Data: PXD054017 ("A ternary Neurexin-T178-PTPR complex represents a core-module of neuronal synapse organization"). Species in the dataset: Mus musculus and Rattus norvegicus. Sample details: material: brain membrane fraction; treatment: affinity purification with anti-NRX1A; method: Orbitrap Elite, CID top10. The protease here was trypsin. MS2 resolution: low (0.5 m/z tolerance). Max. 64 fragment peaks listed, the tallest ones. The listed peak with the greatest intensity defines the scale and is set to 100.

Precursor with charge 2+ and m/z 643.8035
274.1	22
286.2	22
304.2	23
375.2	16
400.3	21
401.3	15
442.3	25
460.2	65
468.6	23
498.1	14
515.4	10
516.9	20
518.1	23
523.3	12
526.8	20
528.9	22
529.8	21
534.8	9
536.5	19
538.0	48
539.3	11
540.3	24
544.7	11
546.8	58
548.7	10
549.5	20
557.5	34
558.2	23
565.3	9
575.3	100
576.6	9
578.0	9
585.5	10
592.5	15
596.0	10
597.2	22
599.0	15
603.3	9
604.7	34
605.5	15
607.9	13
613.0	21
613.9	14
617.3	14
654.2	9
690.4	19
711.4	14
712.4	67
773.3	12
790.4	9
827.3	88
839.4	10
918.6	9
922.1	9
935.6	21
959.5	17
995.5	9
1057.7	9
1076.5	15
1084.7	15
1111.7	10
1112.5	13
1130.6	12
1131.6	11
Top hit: HGPPAHDDRER
Confidence: very strong
Modifications: none | Molecular formula: C52H79N21O18 | Share of listed intensity explained: 40% | Bond coverage: 7 of 10 | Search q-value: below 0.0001 | Precursor neutral mass: 1285.592 Da
Peak assignments:
- 274.1: b3-H2O
- 286.2: y2-H2O
- 304.2: y2
- 442.3: b5-H2O or y3-H2O
- 460.2: y3 or b5
- 546.8: y9(2+)
- 558.2: y4-NH3
- 575.3: y4
- 690.4: y5
- 712.4: b7
- 827.3: y6
- 995.5: y8
- 1112.5: b10